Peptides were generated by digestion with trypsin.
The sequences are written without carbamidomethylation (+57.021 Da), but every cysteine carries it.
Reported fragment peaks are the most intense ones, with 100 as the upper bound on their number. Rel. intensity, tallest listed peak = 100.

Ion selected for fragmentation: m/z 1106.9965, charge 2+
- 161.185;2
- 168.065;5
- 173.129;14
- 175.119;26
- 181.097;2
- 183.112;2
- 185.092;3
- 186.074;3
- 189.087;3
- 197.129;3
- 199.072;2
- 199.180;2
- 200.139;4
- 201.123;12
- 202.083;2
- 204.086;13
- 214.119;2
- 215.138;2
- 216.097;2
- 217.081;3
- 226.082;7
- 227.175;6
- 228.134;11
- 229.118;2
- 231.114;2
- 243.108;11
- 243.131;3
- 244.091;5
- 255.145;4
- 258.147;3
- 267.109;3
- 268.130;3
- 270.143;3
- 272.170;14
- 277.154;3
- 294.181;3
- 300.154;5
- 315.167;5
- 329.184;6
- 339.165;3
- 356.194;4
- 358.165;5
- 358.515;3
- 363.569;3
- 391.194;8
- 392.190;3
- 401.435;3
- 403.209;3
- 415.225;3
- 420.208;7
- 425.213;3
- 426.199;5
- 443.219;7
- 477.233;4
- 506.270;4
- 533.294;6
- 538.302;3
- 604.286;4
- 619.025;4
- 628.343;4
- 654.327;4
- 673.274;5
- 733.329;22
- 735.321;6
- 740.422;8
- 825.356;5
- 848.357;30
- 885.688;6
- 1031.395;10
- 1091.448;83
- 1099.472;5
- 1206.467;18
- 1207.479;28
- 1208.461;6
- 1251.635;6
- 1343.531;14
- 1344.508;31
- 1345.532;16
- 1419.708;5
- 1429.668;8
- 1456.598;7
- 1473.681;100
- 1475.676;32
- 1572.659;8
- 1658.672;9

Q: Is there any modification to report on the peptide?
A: Negative.

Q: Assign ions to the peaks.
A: 173.129 (a2); 175.119 (y1); 183.112 (b2-H2O); 201.123 (b2); 244.091 (int DGA); 255.145 (y2-NH3); 272.170 (y2); 315.167 (int NLS); 329.184 (b3); 356.194 (int LQN); 403.209 (y3); 425.213 (b4-H2O); 426.199 (b4-NH3); 443.219 (b4); 538.302 (b5-H2O); 604.286 (y5); 733.329 (y6); 848.357 (y7); 1091.448 (y10); 1206.467 (y11); 1343.531 (y12); 1456.598 (y13)

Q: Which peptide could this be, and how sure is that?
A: SLQNLSNLHDGADDENSMPR
Match probability: 99%

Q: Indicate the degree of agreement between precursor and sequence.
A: The calculated m/z comes out at 1106.9980, for an error of -1.4 ppm.

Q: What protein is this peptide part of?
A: Uncharacterized protein (A0A3Q0KRF9), residues 201 to 220 (other genes whose proteins hold it: 1).

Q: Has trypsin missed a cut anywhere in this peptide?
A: No site was missed.

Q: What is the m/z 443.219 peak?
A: m/z 443.219, ion b4, the first 4 residues (SLQN), charge 1+.